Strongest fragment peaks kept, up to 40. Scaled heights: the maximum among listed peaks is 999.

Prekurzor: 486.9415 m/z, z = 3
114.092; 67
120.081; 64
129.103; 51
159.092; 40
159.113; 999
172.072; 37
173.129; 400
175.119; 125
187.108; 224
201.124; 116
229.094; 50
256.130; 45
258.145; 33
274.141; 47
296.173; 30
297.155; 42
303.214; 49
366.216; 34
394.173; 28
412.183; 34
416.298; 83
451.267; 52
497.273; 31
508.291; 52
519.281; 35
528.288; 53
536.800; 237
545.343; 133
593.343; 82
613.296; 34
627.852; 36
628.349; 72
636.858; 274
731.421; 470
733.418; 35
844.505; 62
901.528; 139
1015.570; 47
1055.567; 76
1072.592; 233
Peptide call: SVSLGNGIWELKR
Est. probability: 0.99
PTMs: none; Chemical formula: C65H107N19O19; Theoretical neutral mass: 1457.7991 Da; Bonds covered: 11 of 12; Protein: Cytoplasmic tyrosine-protein kinase BMX (BMX, P51813); Location: 402-414; Neutral mass: 1457.803 Da
Matched peaks: 159.11 is a2 | 731.42 is y5 | 173.13 is internal SL-28 | 636.86 is y11(2+) | 536.80 is y9(2+) | 1072.59 is y9 | 187.11 is b2 | 901.53 is y7 | 545.34 is y4 | 175.12 is y1 | 201.12 is internal SL | 416.30 is y3 | 593.34 is y10(2+) | 1055.57 is y9-17 | 628.35 is y11-17(2+) | 844.51 is y6 | 528.29 is y9-17(2+) | 451.27 is y7(2+) | 508.29 is y8(2+) | 229.09 is internal GNG | 303.21 is y2 | 1015.57 is y8 | 274.14 is b3 | 256.13 is b3-18 | 159.09 is imm W | 172.07 is internal GN | 627.85 is y11-18(2+) | 366.22 is y5(2+) | 258.15 is internal SLG

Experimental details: Biological source: Homo sapiens. The spectra were recorded with HCD fragmentation.